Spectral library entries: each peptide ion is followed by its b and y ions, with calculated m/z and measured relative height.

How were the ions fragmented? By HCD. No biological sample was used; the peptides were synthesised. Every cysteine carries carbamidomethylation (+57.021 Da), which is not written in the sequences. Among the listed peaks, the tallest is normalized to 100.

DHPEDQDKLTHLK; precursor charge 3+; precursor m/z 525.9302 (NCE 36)
147.1128 = 15 [y1]
253.0931 = 100 [b2]
260.1969 = 14 [y2]
350.1459 = 1 [b3]
370.2449 = 1 [y6(2+)]
397.2558 = 9 [y3]
479.1885 = 3 [b4]
498.3035 = 14 [y4]
549.3011 = 4 [y9(2+)]
594.2155 = 4 [b5]
611.3875 = 12 [y5]
613.8224 = 7 [y10(2+)]
658.7969 = 1 [b11(2+)]
662.3488 = 33 [y11(2+)]
722.2740 = 1 [b6]
739.4825 = 5 [y6]
837.3010 = 2 [b7]
854.5094 = 5 [y7]
982.5680 = 3 [y8]
1097.5950 = 7 [y9]
1226.6376 = 3 [y10]

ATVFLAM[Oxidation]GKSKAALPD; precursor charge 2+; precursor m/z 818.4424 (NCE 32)
173.0921 = 5 [b2]
231.0975 = 100 [y2]
272.1605 = 9 [b3]
344.1816 = 8 [y3]
419.2289 = 12 [b4]
517.2710 = 2 [y10(2+)]
532.3130 = 5 [b5]
552.7896 = 1 [y11(2+)]
603.3501 = 4 [b6]
609.3315 = 2 [y12(2+)]
611.3367 = 1 [b12(2+)]
614.3508 = 1 [y6]
646.8552 = 4 [b13(2+)]
682.8658 = 3 [y13(2+)]
701.3828 = 2 [y7]
703.3972 = 3 [b14(2+)]
732.4000 = 3 [y14(2+)]
750.3855 = 1 [b7]
751.9236 = 1 [b15(2+)]
829.4778 = 1 [y8]
886.4993 = 4 [y9]
935.5019 = 1 [b9]
1022.5339 = 2 [b10]
1033.5347 = 3 [y10]
1104.5718 = 6 [y11]
1150.6289 = 1 [b11]
1217.6559 = 2 [y12]
1221.6660 = 2 [b12]
1292.7031 = 4 [b13]
1364.7242 = 1 [y13]
1405.7872 = 13 [b14]

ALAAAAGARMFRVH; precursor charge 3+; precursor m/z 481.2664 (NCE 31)
156.0768 = 11 [y1]
185.1284 = 21 [b2]
255.1452 = 1 [y2]
256.1656 = 6 [b3]
327.2027 = 1 [b4]
411.2463 = 1 [y3]
423.2318 = 1 [y6(2+)]
458.7503 = 1 [y7(2+)]
487.2611 = 3 [y8(2+)]
516.2764 = 1 [b11(2+)]
522.7796 = 6 [y9(2+)]
526.2984 = 1 [b7]
558.2982 = 17 [y10(2+)]
593.8167 = 30 [y11(2+)]
594.3270 = 20 [b12(2+)]
597.3355 = 1 [b8]
629.3353 = 100 [y12(2+)]
685.8773 = 3 [y13(2+)]

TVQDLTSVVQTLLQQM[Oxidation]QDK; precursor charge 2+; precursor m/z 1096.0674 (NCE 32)
147.1128 = 10 [y1]
201.1234 = 38 [b2]
329.1819 = 31 [b3]
390.1983 = 16 [y3]
444.2089 = 59 [b4]
537.2337 = 36 [y4]
557.2930 = 28 [b5]
658.3406 = 29 [b6]
665.2923 = 52 [y5]
793.3509 = 66 [y6]
844.4411 = 18 [b8]
906.4349 = 65 [y7]
1019.5190 = 37 [y8]
1120.5667 = 69 [y9]
1248.6252 = 59 [y10]
1285.6998 = 14 [b12]
1347.6937 = 100 [y11]
1446.7621 = 27 [y12]
1533.7941 = 43 [y13]
1634.8418 = 36 [y14]